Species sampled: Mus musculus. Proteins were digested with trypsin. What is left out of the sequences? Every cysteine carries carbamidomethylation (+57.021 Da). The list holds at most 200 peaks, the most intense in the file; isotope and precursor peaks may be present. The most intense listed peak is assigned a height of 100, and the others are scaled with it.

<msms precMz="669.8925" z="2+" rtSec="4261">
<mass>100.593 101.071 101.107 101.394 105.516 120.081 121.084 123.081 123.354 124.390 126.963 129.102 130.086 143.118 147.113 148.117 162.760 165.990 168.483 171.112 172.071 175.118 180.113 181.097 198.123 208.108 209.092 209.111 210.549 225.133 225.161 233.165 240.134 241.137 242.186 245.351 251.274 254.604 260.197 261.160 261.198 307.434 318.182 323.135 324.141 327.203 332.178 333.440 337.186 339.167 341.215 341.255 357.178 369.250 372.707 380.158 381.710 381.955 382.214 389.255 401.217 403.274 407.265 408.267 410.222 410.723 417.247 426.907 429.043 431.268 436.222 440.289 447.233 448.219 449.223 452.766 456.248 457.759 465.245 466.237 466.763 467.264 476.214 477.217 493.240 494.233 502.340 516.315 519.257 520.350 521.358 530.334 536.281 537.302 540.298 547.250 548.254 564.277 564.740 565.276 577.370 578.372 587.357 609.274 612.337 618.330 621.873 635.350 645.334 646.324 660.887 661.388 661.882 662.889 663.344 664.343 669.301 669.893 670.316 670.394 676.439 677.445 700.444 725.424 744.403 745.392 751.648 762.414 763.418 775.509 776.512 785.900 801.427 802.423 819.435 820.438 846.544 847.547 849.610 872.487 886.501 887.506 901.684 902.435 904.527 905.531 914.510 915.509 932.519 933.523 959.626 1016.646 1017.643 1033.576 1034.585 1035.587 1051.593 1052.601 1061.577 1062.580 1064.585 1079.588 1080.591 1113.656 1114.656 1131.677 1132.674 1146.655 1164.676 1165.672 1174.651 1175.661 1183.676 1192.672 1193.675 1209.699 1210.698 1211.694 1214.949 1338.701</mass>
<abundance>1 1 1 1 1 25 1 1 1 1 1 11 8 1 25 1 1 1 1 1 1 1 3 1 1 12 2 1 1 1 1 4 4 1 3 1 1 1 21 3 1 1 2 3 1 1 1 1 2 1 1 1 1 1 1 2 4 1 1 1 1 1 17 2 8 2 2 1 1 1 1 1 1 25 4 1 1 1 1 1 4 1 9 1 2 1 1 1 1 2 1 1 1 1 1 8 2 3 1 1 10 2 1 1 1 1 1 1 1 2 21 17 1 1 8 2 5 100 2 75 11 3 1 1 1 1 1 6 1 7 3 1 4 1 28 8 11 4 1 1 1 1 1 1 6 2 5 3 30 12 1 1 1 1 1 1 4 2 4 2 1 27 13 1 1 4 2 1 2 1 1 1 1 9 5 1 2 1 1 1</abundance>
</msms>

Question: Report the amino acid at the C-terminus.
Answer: Lysine, K.

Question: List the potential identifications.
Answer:
1. KLPDHIEVFLK, probability 90%

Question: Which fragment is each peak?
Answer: a(1) (101.107) | immonium F (120.081) | immonium F isotope (121.084) | y(1)-H2O (129.102) | y(1)-NH3 (130.086) | y(1) (147.113) | y(1) isotope (148.117) | b(2)-NH3 (225.161) | int. FL-CO (233.165) | b(2) (242.186) | y(2) (260.197) | int. FL (261.160) | y(2) isotope (261.198) | y(3)-H2O (389.255) | y(3) (407.265) | y(3) isotope (408.267) | b(8)-H2O++ (457.759) | b(8)++ (466.763) | b(8)++ isotope (467.264) | b(9)++ (540.298) | p-H2O++ (660.887) | p-H2O++ isotope (661.388) | p++ (669.893) | p++ isotope (670.394) | a(8) (904.527) | a(8) isotope (905.531) | b(8)-H2O (914.510) | b(8)-H2O isotope (915.509) | b(8) (932.519) | b(8) isotope (933.523) | a(9) (1051.593) | a(9) isotope (1052.601) | b(9)-H2O (1061.577) | b(9)-H2O isotope (1062.580) | b(9) (1079.588) | b(9) isotope (1080.591) | a(10) (1164.676) | a(10) isotope (1165.672) | b(10) (1192.672) | b(10) isotope (1193.675)

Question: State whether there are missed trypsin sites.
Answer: n = 1; after K1.

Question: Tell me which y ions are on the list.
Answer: y1, y2 and y3.